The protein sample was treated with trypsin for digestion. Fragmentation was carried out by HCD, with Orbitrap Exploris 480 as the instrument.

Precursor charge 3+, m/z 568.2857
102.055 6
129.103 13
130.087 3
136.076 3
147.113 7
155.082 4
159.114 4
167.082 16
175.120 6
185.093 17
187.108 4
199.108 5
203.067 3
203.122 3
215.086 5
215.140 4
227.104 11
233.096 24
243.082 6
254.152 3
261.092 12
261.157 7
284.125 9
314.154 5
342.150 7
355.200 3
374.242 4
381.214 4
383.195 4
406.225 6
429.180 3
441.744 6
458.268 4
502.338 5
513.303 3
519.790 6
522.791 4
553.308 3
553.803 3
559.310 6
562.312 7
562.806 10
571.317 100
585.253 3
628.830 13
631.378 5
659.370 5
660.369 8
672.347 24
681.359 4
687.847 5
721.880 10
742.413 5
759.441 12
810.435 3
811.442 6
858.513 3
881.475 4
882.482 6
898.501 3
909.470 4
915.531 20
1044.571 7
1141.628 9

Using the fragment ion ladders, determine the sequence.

Precursor m/z 568.2857 at 3+ works out to 1701.835 Da neutral mass.

Start at 19.018 (water plus a proton) and follow the y series from the C-terminus:
y1 147.113: +128.095 = K
y2 261.157: +114.044 = N
y3 374.242: +113.085 = L/I
y4 502.338: +128.096 = K
y5 631.378: +129.040 = E
y6 759.441: +128.063 = Q
y7 858.513: +99.072 = V
y8 915.531: +57.018 = G
y9 1044.571: +129.040 = E
y10 1141.628: +97.057 = P
Delta (MH+ - last y): 561.21 = an unassigned stretch

Combined: <561.21>PEGVQEKLNK. These steps give only the mass of each gap. L = Leu or Ile.

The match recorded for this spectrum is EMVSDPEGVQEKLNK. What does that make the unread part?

561.21 = EMVSD (calculated 561.210)
Its calculated mass is 1701.824 Da, and the precursor gives 1701.835.

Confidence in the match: secure, 99%
Peak assignments:
- y1, 147.113
- y2, 261.157
- y3, 374.242
- y4, 502.338
- y5, 631.378
- y6, 759.441
- y7, 858.513
- y8, 915.531
- y8++, 458.268
- y9, 1044.571
- y9++, 522.791
- y10, 1141.628
- y10++, 571.317
- y11++, 628.830
- y12++, 672.347
- y13++, 721.880
- b2, 261.092
- y1-H2O, 129.103
- y1-NH3, 130.087
- y6-NH3, 742.413
- y8-NH3, 898.501
- y10-H2O++, 562.312
- y10-NH3++, 562.806
- b2-H2O, 243.082
- b3-H2O, 342.150
- b4-H2O, 429.180
- a1, 102.055
- a2, 233.096
- VS-CO internal, 159.114
- VS internal, 187.108
- PE-CO internal, 199.108
- SD internal, 203.067
- PE internal, 227.104
- PEG internal, 284.125
- PEGV internal, 383.195